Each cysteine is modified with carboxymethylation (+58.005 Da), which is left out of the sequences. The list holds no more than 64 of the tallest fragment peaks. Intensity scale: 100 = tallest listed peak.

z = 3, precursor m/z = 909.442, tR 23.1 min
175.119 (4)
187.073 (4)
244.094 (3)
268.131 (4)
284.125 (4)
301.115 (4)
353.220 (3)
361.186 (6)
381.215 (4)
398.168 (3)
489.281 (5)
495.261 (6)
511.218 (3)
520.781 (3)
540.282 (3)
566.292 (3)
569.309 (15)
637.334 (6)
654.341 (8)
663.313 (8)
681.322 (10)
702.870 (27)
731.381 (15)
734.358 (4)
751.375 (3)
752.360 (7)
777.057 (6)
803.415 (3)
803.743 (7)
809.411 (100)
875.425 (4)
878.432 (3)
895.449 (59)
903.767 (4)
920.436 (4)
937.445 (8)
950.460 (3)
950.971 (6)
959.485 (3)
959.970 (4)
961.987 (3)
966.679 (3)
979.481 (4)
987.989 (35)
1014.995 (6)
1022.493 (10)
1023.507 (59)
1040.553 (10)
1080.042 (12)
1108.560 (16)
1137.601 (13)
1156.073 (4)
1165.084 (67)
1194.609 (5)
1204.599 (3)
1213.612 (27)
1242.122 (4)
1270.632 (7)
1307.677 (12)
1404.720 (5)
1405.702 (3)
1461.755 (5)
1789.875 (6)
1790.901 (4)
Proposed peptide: GEGGPP(ox)GIAGQP(ox)GGTGPP(ox)GPP(ox)GPQGVKGER, 70%
Neutral mass: 2725.304 Da
Annotated peaks: y1 = 175.119 | y3 = 361.186 | y4 = 489.281 | y10 = 1040.553 | y10^2+ = 520.781 | y11 = 1137.601 | y11^2+ = 569.309 | y13 = 1307.677 | y13^2+ = 654.341 | y14 = 1404.720 | y14^2+ = 702.870 | y15 = 1461.755 | y15^2+ = 731.381 | y19 = 1789.875 | y19^2+ = 895.449 | y20^2+ = 959.485 | y21^2+ = 987.989 | y22^2+ = 1023.507 | y23^2+ = 1080.042 | y24^2+ = 1108.560 | y25^2+ = 1165.084 | y26^2+ = 1213.612 | y27^2+ = 1242.122 | y28^2+ = 1270.632 | b2 = 187.073 | b3 = 244.094 | b4 = 301.115 | b5 = 398.168 | b6 = 511.218 | b8 = 681.322 | b9 = 752.360 | b11 = 937.445 | y20-NH3^2+ = 950.971 | y21-NH3^2+ = 979.481 | y22-NH3^2+ = 1014.995 | y25-H2O^2+ = 1156.073 | y26-H2O^2+ = 1204.599 | b8-H2O = 663.313 | prec-NH3^3+ = 903.767 | int(GPP(ox)) = 268.131 | int(PP(ox)GI) = 381.215 | int(P(ox)GIAGQ) = 540.282

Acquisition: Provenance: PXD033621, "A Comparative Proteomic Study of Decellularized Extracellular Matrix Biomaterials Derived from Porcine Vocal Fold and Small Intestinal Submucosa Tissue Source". The sample comes from Sus scrofa. Recorded for this sample: material: vocal fold; treatment: decellularized. Digest: trypsin. Mass spectrometer used: Orbitrap Fusion.